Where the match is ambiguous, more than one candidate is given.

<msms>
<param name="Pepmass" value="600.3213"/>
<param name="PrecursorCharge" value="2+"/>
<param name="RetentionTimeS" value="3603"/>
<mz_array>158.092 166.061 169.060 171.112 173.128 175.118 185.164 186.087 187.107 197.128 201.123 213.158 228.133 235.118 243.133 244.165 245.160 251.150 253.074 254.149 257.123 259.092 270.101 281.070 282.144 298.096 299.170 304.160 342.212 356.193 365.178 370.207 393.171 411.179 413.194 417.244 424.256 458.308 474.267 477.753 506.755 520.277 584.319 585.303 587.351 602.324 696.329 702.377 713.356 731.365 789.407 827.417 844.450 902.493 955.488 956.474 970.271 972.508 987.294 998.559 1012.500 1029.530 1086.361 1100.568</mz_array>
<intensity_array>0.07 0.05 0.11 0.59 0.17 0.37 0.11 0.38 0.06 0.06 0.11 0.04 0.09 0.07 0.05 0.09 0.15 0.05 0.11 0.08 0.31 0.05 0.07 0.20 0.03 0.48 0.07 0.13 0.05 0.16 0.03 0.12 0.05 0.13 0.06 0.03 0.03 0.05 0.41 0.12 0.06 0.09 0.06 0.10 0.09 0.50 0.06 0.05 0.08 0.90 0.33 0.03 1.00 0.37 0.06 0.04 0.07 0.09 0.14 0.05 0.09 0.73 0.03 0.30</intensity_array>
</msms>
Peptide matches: {"VAGQLEQGLER": 0.99}
Calculated mass: 1198.6306 Da; Share of listed intensity explained: 64%; Bonds covered: 10 of 10; Protein match: Non-ribosomal peptide synthetase (SPO0847, Q5LV55); Position in protein: 165-175; Observed mass: 1198.628 Da; Residues the ladder does not order: none
Peak labels:
158.09 y(1)-NH3+
171.11 b(2)+
175.12 y(1)+
186.09 internal GQ
228.13 b(3)+
243.13 internal LE
257.12 internal AGQ
299.17 internal GQL
304.16 y(2)+
356.19 b(4)+
370.21 internal AGQL
417.24 y(3)+
474.27 y(4)+
477.75 y(8)-H2O++
506.76 y(9)-NH3++
584.32 y(5)-H2O+
585.30 y(5)-NH3+
602.32 y(5)+
713.36 y(6)-H2O+
731.37 y(6)+
827.42 y(7)-NH3+
844.45 y(7)+
955.49 y(8)-NH3+
972.51 y(8)+
1012.50 y(9)-NH3+
1029.53 y(9)+
1100.57 y(10)+

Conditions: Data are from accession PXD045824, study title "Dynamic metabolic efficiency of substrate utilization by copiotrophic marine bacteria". Species in the dataset: Alteromonas macleodii and Ruegeria pomeroyi DSS-3. Experimental condition: strain: DSS-3; material: cells; medium: acetate. Proteins were digested with trypsin. The mass spectrometer was Orbitrap Fusion.